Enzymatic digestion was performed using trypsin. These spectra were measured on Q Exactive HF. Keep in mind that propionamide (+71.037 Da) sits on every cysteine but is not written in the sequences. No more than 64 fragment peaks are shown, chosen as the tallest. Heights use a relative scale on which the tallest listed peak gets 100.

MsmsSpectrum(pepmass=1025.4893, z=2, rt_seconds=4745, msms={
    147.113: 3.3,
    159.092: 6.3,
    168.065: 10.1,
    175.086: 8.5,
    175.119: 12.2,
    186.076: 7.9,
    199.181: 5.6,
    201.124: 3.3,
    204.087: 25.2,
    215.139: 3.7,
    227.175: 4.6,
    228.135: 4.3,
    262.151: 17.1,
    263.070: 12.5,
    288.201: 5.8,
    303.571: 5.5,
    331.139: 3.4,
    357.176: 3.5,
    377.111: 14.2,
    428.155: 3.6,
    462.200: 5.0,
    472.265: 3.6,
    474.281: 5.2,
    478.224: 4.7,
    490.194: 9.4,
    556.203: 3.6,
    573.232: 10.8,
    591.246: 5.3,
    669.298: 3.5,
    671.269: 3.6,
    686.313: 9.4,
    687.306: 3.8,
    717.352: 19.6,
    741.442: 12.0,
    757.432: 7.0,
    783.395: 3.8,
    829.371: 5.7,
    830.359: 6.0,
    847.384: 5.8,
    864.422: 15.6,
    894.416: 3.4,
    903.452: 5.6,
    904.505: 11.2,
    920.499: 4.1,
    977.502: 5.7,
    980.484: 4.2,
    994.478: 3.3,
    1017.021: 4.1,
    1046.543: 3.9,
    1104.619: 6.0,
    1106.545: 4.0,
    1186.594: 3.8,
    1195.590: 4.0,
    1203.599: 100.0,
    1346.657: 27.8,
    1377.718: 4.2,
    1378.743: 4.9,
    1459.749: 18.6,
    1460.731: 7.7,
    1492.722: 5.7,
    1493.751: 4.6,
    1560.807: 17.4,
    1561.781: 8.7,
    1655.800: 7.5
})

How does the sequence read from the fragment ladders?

The 2+ precursor at m/z 1025.4893 corresponds to a neutral mass of 2048.964 Da.

y-ion series, C-terminus onward, starting at 19.018 (water plus a proton):
y1 175.119: +156.101 = R
y2 262.151: +87.032 = S
y4 478.224: +216.073 = perhaps D + T, or E + S (order unknown)
y? 717.352: +239.128 = unidentified residues
y? 864.422: +147.070 = F
y? 977.502: +113.080 = L/I
y? 1106.545: +129.043 = E
y? 1203.599: +97.054 = P
y? 1346.657: +143.058 = E(+14.02)
y? 1459.749: +113.092 = L/I
MH+ minus the last y ion: 590.22 = unidentified residues

In the b series, reading runs from the N-terminus and begins at a proton (1.007):
b2 263.070: +262.063 = perhaps D + M(+15.99), or M + M (order unknown)
b3 377.111: +114.041 = N
b4 490.194: +113.083 = L/I
b5 591.246: +101.052 = T
b7 847.384: +256.138 = perhaps K + Q (order unknown)

Together the steps give [262.063 Da]NLTLE[Methyl]PELF[239.128 Da][216.073 Da]SR, with each open stretch written as its mass. Mass does not tell L from I, so L stands for either.

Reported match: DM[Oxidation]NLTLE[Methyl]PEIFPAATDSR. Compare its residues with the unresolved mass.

262.063: DM[Oxidation], 262.062 by calculation
239.128: PAA, 239.127 by calculation
216.073: TD, 216.075 by calculation
Its calculated mass is 2048.972 Da, and the precursor gives 2048.964.

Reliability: 90%
Marked peaks: y1 (175.12), internal LT (215.14), internal NL (228.14), y2 (262.15), b2 (263.07), b3 (377.11), a4 (462.20), y4 (478.22), b4 (490.19), b5-H2O (573.23), b5 (591.25), b6-H2O (686.31), b6-NH3 (687.31), y7 (717.35), b7-H2O (829.37), b7-NH3 (830.36), b7 (847.38), y8 (864.42), y9 (977.50), y10 (1106.55), y11 (1203.60), y12 (1346.66), y13 (1459.75), b15-H2O (1655.80)